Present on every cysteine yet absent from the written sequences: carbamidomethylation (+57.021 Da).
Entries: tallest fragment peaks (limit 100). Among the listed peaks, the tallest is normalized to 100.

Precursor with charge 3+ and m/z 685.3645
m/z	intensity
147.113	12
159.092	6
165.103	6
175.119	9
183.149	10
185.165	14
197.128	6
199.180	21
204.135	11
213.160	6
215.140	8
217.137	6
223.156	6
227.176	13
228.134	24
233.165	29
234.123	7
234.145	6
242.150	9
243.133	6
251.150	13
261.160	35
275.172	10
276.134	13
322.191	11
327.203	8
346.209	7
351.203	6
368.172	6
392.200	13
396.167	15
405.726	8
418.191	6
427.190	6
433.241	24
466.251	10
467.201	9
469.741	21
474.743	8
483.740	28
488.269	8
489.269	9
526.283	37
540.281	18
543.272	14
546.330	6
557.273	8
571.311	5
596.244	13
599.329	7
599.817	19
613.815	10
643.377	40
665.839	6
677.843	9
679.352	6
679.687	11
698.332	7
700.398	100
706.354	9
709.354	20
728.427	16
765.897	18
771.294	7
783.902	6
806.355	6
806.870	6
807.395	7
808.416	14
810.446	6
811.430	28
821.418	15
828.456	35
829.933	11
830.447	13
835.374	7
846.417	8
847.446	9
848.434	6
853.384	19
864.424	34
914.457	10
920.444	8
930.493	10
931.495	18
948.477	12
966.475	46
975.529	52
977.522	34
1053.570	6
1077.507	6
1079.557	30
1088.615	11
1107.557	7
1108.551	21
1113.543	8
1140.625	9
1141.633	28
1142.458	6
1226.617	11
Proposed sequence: (pyro)-QFHAEKEIIFQGPISAAGK (near certain)
Modifications: cyclisation to pyroglutamate on the N-terminus; Formula: C95H144N24O27; Intensity explained: 53%; Cleavages seen: 16 of 18; Taxon: Homo sapiens; Measured neutral mass: 2053.072 Da; Residues whose order the peaks leave open: Q1-F2, K6-E7
Peak annotations: {"y1+": 147.113, "y2+": 204.135, "y3+": 275.172, "y4+": 346.209, "y5+": 433.241, "y6+": 546.330, "y7+": 643.377, "y7++": 322.191, "y8+": 700.398, "y9+": 828.456, "y10+": 975.529, "y10++": 488.269, "y11+": 1088.615, "y17+++": 599.329, "b3+": 396.167, "b4+": 467.201, "b5+": 596.244, "b7+": 853.384, "b7++": 427.190, "b8+": 966.475, "b8++": 483.740, "b9+": 1079.557, "b9++": 540.281, "b10+": 1226.617, "b10++": 613.815, "b11++": 677.843, "b12++": 706.354, "b14++": 811.430, "y9-H2O+": 810.446, "y9-H2O++": 405.726, "b7-H2O+": 835.374, "b7-H2O++": 418.191, "b15-NH3++": 846.417, "a3+": 368.172, "prec-H2O+++": 679.352, "prec-NH3+++": 679.687, "int(II-CO)": 199.180, "int(EI-CO)": 215.140, "int(II)": 227.176, "int(IF-CO)": 233.165, "int(EI)": 243.133, "int(IF)": 261.160, "int(FQ)": 276.134}

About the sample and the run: Species of origin: Homo sapiens. Conditions of this sample: material: glioblastoma cell line cells. The spectra were recorded with HCD fragmentation.